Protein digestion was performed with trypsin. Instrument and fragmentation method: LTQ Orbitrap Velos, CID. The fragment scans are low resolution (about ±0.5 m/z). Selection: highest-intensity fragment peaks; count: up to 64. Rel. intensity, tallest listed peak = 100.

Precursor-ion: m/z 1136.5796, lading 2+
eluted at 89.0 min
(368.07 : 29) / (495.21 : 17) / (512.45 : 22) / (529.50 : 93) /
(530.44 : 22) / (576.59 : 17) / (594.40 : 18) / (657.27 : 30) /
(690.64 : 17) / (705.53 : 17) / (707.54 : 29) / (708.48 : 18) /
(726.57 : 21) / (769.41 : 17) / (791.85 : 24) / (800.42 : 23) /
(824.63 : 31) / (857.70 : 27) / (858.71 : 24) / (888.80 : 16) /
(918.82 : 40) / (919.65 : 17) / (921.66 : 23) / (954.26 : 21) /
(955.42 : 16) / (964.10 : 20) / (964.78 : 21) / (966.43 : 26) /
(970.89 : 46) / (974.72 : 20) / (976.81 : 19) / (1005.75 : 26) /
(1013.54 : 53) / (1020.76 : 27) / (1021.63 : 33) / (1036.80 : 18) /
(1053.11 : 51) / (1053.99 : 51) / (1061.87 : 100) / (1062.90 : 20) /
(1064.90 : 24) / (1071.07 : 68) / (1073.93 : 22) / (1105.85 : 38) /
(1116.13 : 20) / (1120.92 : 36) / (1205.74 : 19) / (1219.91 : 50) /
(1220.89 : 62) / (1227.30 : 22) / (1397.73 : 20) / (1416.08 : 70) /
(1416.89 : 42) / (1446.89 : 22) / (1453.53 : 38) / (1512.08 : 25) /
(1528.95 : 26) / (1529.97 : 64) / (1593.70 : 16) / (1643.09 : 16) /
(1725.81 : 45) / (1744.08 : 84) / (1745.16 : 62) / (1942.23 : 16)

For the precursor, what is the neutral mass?
2271.145 Da, found by subtracting 1.00728 from the m/z and multiplying the difference by 2.

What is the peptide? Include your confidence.
- LYHLYEVGEDPVLSQPVTVN | 0.99

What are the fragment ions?
529.50 = y5; 1744.08 = b15; 1416.08 = b12; 1745.16 = b15 M+1; 1219.91 = b10; 970.89 = b17^2; 1416.89 = b12 M+1; 918.82 = b7; 857.70 = y8; 1528.95 = b13; 512.45 = y5-NH3; 530.44 = y5 M+1; 726.57 = y7-H2O; 1397.73 = b12-H2O; 1036.80 = y10-NH3; 919.65 = b7 M+1; 690.64 = b5

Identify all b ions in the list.
b5, b7, b10, b12, b13, b15 and b17.

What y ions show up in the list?
y5 and y8.